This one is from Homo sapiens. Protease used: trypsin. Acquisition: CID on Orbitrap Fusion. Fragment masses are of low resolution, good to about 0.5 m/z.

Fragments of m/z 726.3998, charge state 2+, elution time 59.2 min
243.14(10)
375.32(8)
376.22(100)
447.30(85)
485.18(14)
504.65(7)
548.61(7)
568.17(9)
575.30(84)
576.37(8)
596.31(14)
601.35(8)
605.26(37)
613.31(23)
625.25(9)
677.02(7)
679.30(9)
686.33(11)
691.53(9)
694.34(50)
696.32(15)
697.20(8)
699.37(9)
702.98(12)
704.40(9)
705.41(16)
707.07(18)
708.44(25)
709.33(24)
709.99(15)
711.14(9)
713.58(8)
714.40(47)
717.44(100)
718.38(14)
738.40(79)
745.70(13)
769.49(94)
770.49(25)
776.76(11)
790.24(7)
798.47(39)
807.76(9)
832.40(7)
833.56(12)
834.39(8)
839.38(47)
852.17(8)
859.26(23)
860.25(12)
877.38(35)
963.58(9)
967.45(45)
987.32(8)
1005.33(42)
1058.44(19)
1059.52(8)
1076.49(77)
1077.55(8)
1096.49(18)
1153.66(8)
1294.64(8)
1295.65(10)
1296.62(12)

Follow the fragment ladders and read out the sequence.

Taking the precursor at m/z 726.3998 with its charge of 2+, we get a neutral mass of 1450.785 Da.

The y series goes from the C-terminus, and its starting value is water plus a proton (19.018):
y1 376.22: +357.20 = K(+229.16)
y2 447.30: +71.08 = A
y3 575.30: +128.00 = Q
y4 738.40: +163.10 = Y
y5 839.38: +100.98 = T
y6 967.45: +128.07 = Q
y7 1096.49: +129.04 = E
MH+ exceeds the last y ion by 355.30, corresponding to a gap, left open

b series (read from the N-terminus; start 1.007, a proton):
b2 243.14: +242.13 = a gap consistent with E + L/I, or N + Q
b4 485.18: +242.04 = a gap consistent with E + L/I, or N + Q
b5 613.31: +128.13 = Q
b6 714.40: +101.09 = T
b7 877.38: +162.98 = Y
b8 1005.33: +127.95 = Q
b9 1076.49: +71.16 = A
Spacing between the final b ion and MH+ minus water: 357.29 = K(+229.16)

b 243.14 plus y 1096.49 differs from the neutral mass plus two protons by 113.17 = L/I

Sequence with mass gaps: <gap 242.13>LEQTYQAK(tmt). L stands for leucine or isoleucine, which have the same mass.

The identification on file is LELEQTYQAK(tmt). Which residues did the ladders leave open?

242.13: LE, 242.127 by calculation
Whole peptide: calculated 1450.787 Da, measured 1450.785.

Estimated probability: 0.99
Peak assignments: 243.14 b2; 376.22 y1; 447.30 y2; 485.18 b4; 548.61 y7^2; 575.30 y3; 576.37 y3 iso1; 596.31 b5-17 or y8-18^2; 605.26 y8^2; 613.31 b5; 686.33 a6; 696.32 b6-18; 714.40 b6; 717.44 precursor-18^2; 738.40 y4; 839.38 y5; 877.38 b7; 967.45 y6; 1005.33 b8; 1058.44 b9-18; 1076.49 b9; 1077.55 b9 iso1; 1096.49 y7